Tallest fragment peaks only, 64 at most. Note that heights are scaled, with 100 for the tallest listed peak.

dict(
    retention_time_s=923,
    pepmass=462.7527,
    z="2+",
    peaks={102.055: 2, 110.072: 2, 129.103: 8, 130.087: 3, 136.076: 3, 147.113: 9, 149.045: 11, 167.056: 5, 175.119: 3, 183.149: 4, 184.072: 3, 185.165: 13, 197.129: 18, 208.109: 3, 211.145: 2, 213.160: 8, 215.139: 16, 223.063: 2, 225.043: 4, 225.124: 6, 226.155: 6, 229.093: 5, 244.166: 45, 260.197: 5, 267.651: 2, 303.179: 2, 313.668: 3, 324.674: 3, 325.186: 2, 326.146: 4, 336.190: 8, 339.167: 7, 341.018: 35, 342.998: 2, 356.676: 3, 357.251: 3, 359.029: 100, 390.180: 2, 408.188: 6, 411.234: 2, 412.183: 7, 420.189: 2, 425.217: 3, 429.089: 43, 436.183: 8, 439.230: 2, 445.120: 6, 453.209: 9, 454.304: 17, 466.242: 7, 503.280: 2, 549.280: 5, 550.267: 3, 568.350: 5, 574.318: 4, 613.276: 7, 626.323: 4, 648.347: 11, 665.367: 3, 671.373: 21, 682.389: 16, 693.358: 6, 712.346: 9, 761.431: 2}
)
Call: VLVM[+15.9949]YAGR (90%)
Monoisotopic mass: 923.4899 Da; Precursor mass error: +1.1 ppm; Backbone bonds with an ion: 6 of 7; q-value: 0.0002; Protein: Oligopeptide ABC transporter, ATP-binding protein (VC_1094, Q9KT11); Position in protein: 224-231; Organism: Vibrio cholerae; Precursor neutral mass: 923.491 Da; Residues the ladder does not order: V1-L2
Explained peaks:
mz,ion
175.12,y1
303.18,y3
466.24,y4
613.28,y5
712.35,y6
356.68,y6++
213.16,b2
693.36,b6
549.28,y5-CH4SO
648.35,y6-CH4SO
761.43,y7-CH4SO
185.17,a2
665.37,a6
136.08,Imm-Y
Probable co-eluting peptide: ELNNPLPK/2 at m/z 462.76, with y1 147.11, y2 244.17, y3 357.25, y4 454.30, y5 568.35, y6 682.39

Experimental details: Sample organism: Vibrio cholerae O1 biovar El Tor str. N16961. Experimental condition: strain: N16961; material: membrane fraction; fraction: gel band 10. The peptides come from proteins digested with trypsin. The measurements were made on Orbitrap Fusion Lumos.